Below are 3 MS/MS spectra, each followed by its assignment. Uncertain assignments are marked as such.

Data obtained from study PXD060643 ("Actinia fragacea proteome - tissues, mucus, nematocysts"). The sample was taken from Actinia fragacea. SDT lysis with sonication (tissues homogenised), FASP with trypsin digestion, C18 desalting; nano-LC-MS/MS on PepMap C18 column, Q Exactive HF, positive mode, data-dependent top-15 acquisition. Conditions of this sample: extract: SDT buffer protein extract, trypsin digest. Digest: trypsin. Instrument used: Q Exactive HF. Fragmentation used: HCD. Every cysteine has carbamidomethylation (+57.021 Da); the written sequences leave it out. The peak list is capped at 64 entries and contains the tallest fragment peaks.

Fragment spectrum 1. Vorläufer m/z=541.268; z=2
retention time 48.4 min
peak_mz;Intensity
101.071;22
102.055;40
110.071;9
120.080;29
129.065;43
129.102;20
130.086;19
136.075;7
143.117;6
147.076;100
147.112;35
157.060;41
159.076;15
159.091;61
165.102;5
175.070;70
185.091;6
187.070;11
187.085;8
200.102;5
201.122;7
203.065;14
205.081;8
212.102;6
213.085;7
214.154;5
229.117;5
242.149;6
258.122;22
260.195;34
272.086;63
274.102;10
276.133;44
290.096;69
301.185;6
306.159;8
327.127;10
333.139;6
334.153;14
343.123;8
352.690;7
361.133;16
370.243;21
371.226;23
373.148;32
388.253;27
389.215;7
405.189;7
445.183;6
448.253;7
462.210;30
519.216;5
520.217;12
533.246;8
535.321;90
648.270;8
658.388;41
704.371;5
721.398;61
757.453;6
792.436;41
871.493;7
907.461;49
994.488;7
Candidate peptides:
1) SSDAWFQIK	0.99
Peaks accounted for: 101.07 (imm Q), 120.08 (imm F), 129.10 (y1-H2O), 130.09 (y1-NH3), 147.08 (a2), 147.11 (y1), 157.06 (b2-H2O), 159.08 (int. DA-CO), 159.09 (imm W), 175.07 (b2), 187.07 (int. DA), 203.07 (int. SD), 214.15 (int. QI-CO), 242.15 (int. QI), 258.12 (int. AW), 260.20 (y2), 272.09 (b3-H2O), 274.10 (int. SDA), 276.13 (int. FQ), 290.10 (b3), 306.16 (int. WF-CO), 333.14 (a4), 334.15 (int. WF), 343.12 (b4-H2O), 352.69 (y5-NH3^2), 361.13 (b4), 370.24 (y3-H2O), 371.23 (y3-NH3), 373.15 (int. DAW), 388.25 (y3), 389.22 (int. FQI), 405.19 (int. AWF), 462.21 (int. WFQ), 520.22 (int. DAWF), 533.25 (int. AWFQ), 535.32 (y4), 704.37 (y5-NH3), 721.40 (y5), 792.44 (y6), 907.46 (y7), 994.49 (y8)

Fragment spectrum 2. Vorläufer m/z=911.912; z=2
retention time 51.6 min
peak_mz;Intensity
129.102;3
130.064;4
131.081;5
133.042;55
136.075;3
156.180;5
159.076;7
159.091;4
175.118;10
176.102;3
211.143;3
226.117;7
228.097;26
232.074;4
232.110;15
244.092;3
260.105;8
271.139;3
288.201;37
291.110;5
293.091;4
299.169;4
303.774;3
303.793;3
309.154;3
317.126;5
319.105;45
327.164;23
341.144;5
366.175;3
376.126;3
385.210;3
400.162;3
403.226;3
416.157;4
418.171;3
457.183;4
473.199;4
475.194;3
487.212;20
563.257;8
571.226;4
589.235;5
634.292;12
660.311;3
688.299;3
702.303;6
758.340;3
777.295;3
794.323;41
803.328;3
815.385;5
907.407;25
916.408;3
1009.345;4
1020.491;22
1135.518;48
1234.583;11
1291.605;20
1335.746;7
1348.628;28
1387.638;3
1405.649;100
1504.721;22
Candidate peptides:
1) SACIGGGVDLVCACDIR	0.80
2) SACIGGGVDVLCACDIR	0.20
These differ by one swap of neighbours.
Peaks accounted for, taking the likeliest candidate: 131.08 (a2), 133.04 (imm C(cam)), 159.08 (b2), 175.12 (y1), 271.14 (int. GGGV), 288.20 (y2), 291.11 (a3), 319.11 (b3), 403.23 (y3), 563.26 (y4), 634.29 (y5), 777.30 (y6-NH3), 794.32 (y6), 1504.72 (y14)

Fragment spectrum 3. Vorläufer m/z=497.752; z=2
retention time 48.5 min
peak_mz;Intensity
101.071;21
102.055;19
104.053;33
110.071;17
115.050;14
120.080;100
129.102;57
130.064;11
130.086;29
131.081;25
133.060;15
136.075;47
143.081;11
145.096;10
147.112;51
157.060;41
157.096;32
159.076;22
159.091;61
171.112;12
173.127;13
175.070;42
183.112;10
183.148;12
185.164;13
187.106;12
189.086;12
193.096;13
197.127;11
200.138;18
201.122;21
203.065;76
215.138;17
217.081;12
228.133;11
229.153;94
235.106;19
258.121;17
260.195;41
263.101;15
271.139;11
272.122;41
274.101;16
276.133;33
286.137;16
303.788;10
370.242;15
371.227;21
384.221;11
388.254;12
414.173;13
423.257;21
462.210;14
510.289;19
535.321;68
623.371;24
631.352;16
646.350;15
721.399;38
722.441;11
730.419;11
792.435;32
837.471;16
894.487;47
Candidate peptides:
1) SDAWFQIK	0.99
Peaks accounted for: 101.07 (imm Q), 120.08 (imm F), 129.10 (y1-H2O), 130.09 (y1-NH3), 147.11 (y1), 159.09 (imm W), 175.07 (a2), 203.07 (b2), 260.20 (y2), 274.10 (b3), 370.24 (y3-H2O), 371.23 (y3-NH3), 388.25 (y3), 462.21 (int. WFQ), 535.32 (y4), 721.40 (y5), 792.44 (y6)